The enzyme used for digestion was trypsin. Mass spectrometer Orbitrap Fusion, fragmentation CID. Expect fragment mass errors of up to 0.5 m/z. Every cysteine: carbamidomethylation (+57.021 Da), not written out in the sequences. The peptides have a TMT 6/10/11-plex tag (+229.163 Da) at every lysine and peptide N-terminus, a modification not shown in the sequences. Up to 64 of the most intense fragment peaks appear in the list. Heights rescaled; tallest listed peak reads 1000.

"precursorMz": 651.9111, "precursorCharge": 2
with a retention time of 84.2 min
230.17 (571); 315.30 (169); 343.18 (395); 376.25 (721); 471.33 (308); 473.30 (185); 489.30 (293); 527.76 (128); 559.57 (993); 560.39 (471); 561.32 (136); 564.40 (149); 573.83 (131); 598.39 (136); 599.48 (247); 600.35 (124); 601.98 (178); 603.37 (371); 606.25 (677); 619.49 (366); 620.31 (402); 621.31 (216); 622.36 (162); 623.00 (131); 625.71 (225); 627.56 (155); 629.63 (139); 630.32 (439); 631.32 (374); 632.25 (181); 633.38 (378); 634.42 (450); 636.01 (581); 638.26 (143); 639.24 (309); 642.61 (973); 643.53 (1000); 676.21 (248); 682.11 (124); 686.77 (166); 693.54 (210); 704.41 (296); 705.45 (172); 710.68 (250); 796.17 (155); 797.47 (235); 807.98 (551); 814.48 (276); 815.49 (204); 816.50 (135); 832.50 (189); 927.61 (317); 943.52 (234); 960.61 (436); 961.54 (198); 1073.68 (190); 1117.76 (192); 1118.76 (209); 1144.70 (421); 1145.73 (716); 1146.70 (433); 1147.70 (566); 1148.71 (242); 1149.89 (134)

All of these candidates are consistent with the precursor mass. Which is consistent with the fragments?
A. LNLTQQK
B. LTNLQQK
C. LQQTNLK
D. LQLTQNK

Answer: C (LQQTNLK).

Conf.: 99%
Ions assigned: [(315.30, "a1"), (343.18, "b1"), (376.25, "y1"), (471.33, "b2"), (489.30, "y2"), (599.48, "b3"), (600.35, "b3 isotope"), (603.37, "y3"), (642.61, "precursor-H2O(2+)"), (704.41, "y4"), (705.45, "y4 isotope"), (797.47, "b5-NH3"), (814.48, "b5"), (832.50, "y5"), (927.61, "b6"), (943.52, "y6-NH3"), (960.61, "y6"), (961.54, "y6 isotope")]